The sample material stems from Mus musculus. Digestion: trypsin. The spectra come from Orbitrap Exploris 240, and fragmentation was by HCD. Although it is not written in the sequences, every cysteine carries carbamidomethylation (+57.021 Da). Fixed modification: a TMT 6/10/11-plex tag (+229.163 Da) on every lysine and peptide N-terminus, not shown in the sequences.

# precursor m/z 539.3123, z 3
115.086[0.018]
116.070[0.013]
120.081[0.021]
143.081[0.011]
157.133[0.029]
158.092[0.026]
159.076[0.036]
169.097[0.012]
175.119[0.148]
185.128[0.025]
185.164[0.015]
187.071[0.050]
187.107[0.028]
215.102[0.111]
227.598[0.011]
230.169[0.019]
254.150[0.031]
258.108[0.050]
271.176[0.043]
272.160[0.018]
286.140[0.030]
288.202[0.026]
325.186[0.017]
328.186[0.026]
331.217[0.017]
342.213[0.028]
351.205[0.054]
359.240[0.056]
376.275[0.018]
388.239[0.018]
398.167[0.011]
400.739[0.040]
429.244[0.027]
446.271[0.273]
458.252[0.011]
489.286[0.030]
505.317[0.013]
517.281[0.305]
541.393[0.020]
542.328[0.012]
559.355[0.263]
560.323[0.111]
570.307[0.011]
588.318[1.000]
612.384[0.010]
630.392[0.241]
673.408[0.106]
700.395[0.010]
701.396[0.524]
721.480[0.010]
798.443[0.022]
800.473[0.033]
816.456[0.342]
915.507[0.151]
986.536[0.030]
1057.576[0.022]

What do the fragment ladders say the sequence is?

Precursor record: m/z 539.3123 | charge 3+ | neutral mass 1614.915 Da.

For the y series, read from the C-terminus and start from water plus a proton (19.018):
y1 175.119: +156.101 = R
y2 288.202: +113.083 = L/I
y3 359.240: +71.038 = A
y4 446.271: +87.031 = S
y5 559.355: +113.084 = L/I
y6 630.392: +71.037 = A
y? 816.456: +186.064 = a gap, perhaps W, or A + D, or E + G
Final y -> MH+: 799.47 = a stretch that the mass alone does not identify

b series from the N-terminal end, starting value H+ (1.007):
b1 331.217: +330.210 = T with the terminal +229.16
b2 388.239: +57.022 = G
b3 517.281: +129.042 = E
b4 588.318: +71.037 = A
b5 701.396: +113.078 = L/I
b6 800.473: +99.077 = V
b? 986.536: +186.063 = a gap, perhaps W, or A + D, or E + G
b? 1057.576: +71.040 = A

The steps fix TGEALV[gap 186.063]ALSALR, where a mass stands for residues that they leave open. L = Leu or Ile.

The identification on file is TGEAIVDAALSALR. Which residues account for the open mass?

DA accounts for the 186.063 gap (calc. 186.064).
Its calculated mass is 1614.914 Da, and the precursor gives 1614.915.

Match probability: 0.99
Explained peaks: 175.119 [y1], 288.202 [y2], 359.240 [y3], 446.271 [y4], 559.355 [y5], 630.392 [y6], 816.456 [y8], 331.217 [b1], 388.239 [b2], 517.281 [b3], 588.318 [b4], 701.396 [b5], 800.473 [b6], 986.536 [b8], 1057.576 [b9], 158.092 [y1-NH3], 271.176 [y2-NH3], 342.213 [y3-NH3], 429.244 [y4-NH3], 542.328 [y5-NH3], 612.384 [y6-H2O], 798.443 [y8-H2O], 570.307 [b4-H2O], 489.286 [a3], 560.323 [a4], 673.408 [a5], 115.086 [int(AA-CO)], 143.081 [int(AA)], 157.133 [int(AI-CO)], 159.076 [int(SA)], 185.128 [int(AI)], 187.071 [int(GE)], 187.107 [int(VD-CO)], 215.102 [int(VD)], 254.150 [int(ALS-H2O)], 258.108 [int(GEA)], 272.160 [int(ALS)], 286.140 [int(VDA)], 328.186 [int(IVD)], 230.169 [cleaved tag]